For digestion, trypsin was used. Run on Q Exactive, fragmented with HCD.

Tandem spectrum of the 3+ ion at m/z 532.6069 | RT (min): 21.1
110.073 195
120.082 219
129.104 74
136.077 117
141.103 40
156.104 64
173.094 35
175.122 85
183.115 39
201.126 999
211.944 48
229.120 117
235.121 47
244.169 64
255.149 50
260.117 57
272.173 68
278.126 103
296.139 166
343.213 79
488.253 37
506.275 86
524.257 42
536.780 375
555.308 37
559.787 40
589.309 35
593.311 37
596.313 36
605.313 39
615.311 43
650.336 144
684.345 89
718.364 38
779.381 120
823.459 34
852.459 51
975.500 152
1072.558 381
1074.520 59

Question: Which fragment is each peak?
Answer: y1 +R at 175.12, y2 +P at 272.17, y3 +A at 343.21, y4 +Y at 506.28, y5 +S at 593.31, y6 +G at 650.34, y7 +E at 779.38, y9 +PV at 975.50, y9 2+ at 488.25, y10 +P at 1072.56, y10 2+ at 536.78, y11 2+ +H at 605.31, y13 2+ +AS at 684.35, b2 +DI at 229.12, b5 +ASH at 524.26, b7 +PP at 718.36, y2-NH3 at 255.15, y11-H2O 2+ at 596.31, a2 at 201.13, internal HP at 235.12, internal ASH-H2O at 278.13, internal ASH at 296.14, imm H at 110.07, imm Y at 136.08

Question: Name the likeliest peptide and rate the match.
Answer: DIASHPPVEGSYAPR
Reliability: 0.99
Lower-ranked matches: none in contention

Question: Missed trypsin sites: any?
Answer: No.

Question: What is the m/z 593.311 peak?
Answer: At m/z 593.311 the ion is y5, which denotes the last 5 residues (SYAPR), charge 1+.

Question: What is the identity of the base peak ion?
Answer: mz=201.126; ion=a2; description=the first 2 residues (DI), charge 1+, minus CO